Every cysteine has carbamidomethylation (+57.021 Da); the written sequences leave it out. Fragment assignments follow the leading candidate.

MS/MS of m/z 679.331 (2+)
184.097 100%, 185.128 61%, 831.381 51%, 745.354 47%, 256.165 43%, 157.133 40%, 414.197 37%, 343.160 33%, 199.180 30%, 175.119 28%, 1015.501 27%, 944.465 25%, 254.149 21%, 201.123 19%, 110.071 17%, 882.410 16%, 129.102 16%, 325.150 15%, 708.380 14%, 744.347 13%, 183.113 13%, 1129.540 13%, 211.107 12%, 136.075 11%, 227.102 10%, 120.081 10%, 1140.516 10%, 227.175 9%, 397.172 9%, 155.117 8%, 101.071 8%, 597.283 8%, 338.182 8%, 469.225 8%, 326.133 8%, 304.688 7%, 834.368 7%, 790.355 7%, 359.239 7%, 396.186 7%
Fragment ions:
ion	m/z
y6	831.381
b3	414.197
b2	343.160
y1	175.119
y8	1015.501
y7	944.465
a1	201.123
b2-18	325.150
y5	744.347
y9	1129.540
Imm-Y	136.075
Imm-F	120.081
b3-17	397.172
Imm-Q	101.071
y4	597.283
y2	338.182
y3	469.225
b2-17	326.133
b3-18	396.186
Top candidate: K(succ)NAISFQMYR
Confidence: firm, 99%
Competing matches: none
PTMs: succinylation on K1; Bond coverage: 9 of 9; Protein's organism: Mus musculus; Order not fixed by the main ion series: none

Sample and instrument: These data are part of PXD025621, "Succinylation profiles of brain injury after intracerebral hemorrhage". Organism of origin: Mus musculus. Sample details: strain: C57BL/6; material: brain tissue; treatment: sham (saline injection); time: 3 days after surgery; extract: succinyllysine-enriched peptides. Peptides were produced with trypsin as the protease. Measured on Q Exactive HF (HCD).